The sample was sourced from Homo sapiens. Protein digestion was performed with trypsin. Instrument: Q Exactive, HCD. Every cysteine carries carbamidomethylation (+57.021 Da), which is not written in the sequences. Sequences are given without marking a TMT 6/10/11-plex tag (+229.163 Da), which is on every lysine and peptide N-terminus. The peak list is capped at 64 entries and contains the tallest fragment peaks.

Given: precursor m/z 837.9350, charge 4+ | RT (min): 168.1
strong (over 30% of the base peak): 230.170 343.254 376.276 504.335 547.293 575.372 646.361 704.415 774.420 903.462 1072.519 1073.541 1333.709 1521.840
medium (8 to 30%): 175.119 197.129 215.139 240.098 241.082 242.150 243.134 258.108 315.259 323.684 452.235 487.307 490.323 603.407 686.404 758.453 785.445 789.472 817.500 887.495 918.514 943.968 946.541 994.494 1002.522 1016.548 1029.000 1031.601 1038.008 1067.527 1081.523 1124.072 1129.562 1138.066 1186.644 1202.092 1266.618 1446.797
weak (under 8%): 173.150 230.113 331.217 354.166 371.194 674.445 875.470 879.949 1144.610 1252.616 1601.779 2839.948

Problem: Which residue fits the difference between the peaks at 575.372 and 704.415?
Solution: Gap of 129.043 observed, consistent with residue mass 129.043 for glutamate (E).

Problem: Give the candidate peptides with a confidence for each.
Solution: TSEVQELQNDLDRETSSLQELEAQK - high

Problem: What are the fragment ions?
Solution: y(3) at 575.37, whole tag at 230.17, y(1) at 376.28, y(2) at 504.34, y(4) at 704.42, b(6) at 903.46, b(3) at 547.29, b(4) at 646.36, b(17)-H2O++ at 1072.52, b(5) at 774.42, b(17)++ at 1081.52, y(2)-NH3 at 487.31, int(QE) at 258.11, y(5) at 817.50, b(7) at 1016.55, b(19)++ at 1202.09, int(EL-CO) at 215.14, int(EL) at 243.13, b(20)++ at 1266.62, b(16)++ at 1038.01, y(6) at 946.54, b(18)-NH3++ at 1129.56, b(18)++ at 1138.07, y(4)-H2O at 686.40, int(LQ) at 242.15, b(14)++ at 943.97, b(15)++ at 994.49, b(16)-H2O++ at 1029.00, int(QE-H2O) at 240.10, b(8) at 1144.61, b(12) at 1601.78, b(1) at 331.22, int(QE-CO) at 230.11, int(QEL) at 371.19, a(6) at 875.47

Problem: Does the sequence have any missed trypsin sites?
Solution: 1 missed: after R13.